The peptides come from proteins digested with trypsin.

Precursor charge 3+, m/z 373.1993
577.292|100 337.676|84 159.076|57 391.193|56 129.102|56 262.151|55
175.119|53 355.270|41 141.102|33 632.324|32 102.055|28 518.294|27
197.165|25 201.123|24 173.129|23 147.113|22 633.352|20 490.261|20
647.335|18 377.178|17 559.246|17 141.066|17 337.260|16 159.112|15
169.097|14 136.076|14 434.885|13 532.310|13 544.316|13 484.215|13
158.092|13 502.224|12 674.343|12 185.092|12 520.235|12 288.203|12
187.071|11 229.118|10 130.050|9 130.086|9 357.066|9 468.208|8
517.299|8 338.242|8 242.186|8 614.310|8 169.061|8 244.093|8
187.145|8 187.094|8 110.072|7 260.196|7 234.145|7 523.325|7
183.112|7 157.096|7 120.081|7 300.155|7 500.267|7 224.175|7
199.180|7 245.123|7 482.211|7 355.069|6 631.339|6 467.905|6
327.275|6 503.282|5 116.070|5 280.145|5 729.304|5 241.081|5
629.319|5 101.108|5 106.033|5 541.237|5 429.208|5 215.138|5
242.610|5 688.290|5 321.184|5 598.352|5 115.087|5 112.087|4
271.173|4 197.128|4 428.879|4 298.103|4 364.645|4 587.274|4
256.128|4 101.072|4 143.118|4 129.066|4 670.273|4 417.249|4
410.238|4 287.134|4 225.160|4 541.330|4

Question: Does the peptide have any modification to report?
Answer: Yes, the following: carbamidomethylation on E4.

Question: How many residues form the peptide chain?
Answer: Number of residues: 9.

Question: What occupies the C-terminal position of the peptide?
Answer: Arginine, R.

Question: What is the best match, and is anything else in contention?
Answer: KLLE(cam)GEESR (prob. 0.90)

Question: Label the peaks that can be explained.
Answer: 101.108 is a1, 102.055 is immonium E, 112.087 is immonium R-NH3, 158.092 is y1-NH3, 175.119 is y1, 187.094 is y3-H2O++, 224.175 is b2-H2O, 225.160 is b2-NH3, 242.186 is b2, 245.123 is y2-NH3, 262.151 is y2, 271.173 is b4++, 327.275 is a3, 337.260 is b3-H2O, 338.242 is b3-NH3, 355.270 is b3, 391.193 is y3, 502.224 is y4-H2O, 520.235 is y4, 523.325 is b4-H2O, 541.330 is b4, 559.246 is y5-H2O, 598.352 is b5